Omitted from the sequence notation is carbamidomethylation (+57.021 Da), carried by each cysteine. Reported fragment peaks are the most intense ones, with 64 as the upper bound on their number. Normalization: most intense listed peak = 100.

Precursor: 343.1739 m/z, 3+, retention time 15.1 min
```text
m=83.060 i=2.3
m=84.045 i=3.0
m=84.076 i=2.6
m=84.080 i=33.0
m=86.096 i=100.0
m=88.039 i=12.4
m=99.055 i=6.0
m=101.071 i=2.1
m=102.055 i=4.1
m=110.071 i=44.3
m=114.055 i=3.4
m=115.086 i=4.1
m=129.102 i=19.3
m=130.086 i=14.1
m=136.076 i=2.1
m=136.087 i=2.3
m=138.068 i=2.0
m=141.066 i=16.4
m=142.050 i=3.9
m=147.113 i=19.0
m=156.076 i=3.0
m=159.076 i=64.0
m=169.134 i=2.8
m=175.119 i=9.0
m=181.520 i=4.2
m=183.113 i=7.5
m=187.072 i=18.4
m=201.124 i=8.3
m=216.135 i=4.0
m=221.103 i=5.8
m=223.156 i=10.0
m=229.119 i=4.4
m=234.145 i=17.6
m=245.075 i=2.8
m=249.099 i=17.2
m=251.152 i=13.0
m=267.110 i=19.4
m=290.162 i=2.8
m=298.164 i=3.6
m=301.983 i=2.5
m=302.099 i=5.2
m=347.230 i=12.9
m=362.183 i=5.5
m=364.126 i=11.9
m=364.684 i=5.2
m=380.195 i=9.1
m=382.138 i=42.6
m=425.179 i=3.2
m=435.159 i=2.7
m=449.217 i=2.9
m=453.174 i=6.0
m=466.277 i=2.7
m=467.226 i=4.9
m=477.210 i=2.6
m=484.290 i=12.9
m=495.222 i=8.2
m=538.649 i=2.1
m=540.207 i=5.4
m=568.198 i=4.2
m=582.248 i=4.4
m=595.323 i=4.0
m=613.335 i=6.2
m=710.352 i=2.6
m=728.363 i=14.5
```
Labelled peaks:
mz,ion
147.11,y1
234.15,y2
347.23,y3
484.29,y4
613.34,y5
728.36,y6
364.68,y6(2+)
229.12,b2
129.10,y1-18
130.09,y1-17
216.14,y2-18
466.28,y4-18
595.32,y5-18
298.16,y5-18(2+)
710.35,y6-18
201.12,a2
302.10,internal DAD
362.18,internal EHL-18
364.13,internal DEH-18
380.20,internal EHL
382.14,internal DEH
453.17,internal ADEH
467.23,internal EHLS
495.22,internal DEHL
84.05,imm. E-18
84.08,imm. K-17
86.10,imm. L/I
88.04,imm. D
102.06,imm. E
110.07,imm. H
Top hit: LDADEHLSK 0.99
Modified residues: none; Chemical formula: C43H70N12O17; Error: +1.6 ppm; Matched intensity: 63%; Backbone bonds with an ion: 7 of 8; Organism: Toxoplasma gondii

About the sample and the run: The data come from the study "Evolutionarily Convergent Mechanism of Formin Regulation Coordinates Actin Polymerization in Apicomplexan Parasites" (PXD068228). The biological source of the sample is Toxoplasma gondii ME49. Cleaved with trypsin. Mass spectrometer: Orbitrap Eclipse.